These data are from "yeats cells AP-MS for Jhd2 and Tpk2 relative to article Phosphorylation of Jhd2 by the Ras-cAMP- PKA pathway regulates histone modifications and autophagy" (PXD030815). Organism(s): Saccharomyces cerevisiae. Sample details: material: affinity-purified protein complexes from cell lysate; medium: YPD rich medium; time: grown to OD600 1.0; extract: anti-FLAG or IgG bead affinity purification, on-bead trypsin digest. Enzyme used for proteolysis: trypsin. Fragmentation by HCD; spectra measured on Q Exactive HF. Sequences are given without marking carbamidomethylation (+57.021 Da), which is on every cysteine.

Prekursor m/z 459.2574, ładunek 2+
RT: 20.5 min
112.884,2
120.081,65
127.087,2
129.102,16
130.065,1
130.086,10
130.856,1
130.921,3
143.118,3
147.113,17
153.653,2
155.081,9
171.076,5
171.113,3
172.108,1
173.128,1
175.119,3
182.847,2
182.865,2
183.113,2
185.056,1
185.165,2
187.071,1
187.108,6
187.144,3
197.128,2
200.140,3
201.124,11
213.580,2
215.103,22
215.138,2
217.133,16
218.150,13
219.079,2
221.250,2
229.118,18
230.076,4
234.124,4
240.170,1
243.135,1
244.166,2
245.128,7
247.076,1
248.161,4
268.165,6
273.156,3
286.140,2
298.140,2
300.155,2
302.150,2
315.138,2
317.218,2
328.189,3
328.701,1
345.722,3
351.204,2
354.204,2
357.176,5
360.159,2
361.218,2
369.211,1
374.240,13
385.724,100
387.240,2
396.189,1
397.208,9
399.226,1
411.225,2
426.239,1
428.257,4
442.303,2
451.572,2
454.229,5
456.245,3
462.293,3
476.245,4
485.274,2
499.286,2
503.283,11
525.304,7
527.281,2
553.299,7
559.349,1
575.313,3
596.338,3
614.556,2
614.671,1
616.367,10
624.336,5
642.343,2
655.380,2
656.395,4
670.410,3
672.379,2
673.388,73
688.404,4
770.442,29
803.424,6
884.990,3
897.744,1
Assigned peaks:
| m/z | ion |
|---|---|
| 147.113 | y_1 |
| 218.150 | y_2 |
| 317.218 | y_3 |
| 374.240 | y_4 |
| 503.283 | y_5 |
| 616.367 | y_6 |
| 673.388 | y_7 |
| 770.442 | y_8 |
| 385.724 | y_8^2 |
| 245.128 | b_2 |
| 302.150 | b_3 |
| 129.102 | y_1-H2O |
| 130.086 | y_1-NH3 |
| 200.140 | y_2-H2O |
| 201.124 | y_2-NH3 |
| 485.274 | y_5-H2O |
| 655.380 | y_7-H2O |
| 328.189 | y_7-H2O^2 |
| 217.133 | a_2 |
| 127.087 | int. PG-CO |
| 143.118 | int. GL-CO |
| 155.081 | int. PG |
| 171.113 | int. GL |
| 187.071 | int. EG |
| 215.138 | int. LE-CO |
| 243.135 | int. LE |
| 268.165 | int. PGL |
| 286.140 | int. EGV |
| 300.155 | int. GLE |
| 357.176 | int. GLEG |
| 397.208 | int. PGLE |
| 399.226 | int. LEGV |
| 454.229 | int. PGLEG |
| 553.299 | int. PGLEGV |
| 120.081 | immonium F |
Likeliest peptide: FPGLEGVAK
How sure: 0.99
Chemical formula: C43H68N10O12; Calculated mass: 916.5018 Da; Intensity explained: 70%; Cleavages seen: 8 of 8; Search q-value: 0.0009; Species: Saccharomyces cerevisiae; Termini: one end was not made by the enzyme; Residues the ladder does not order: none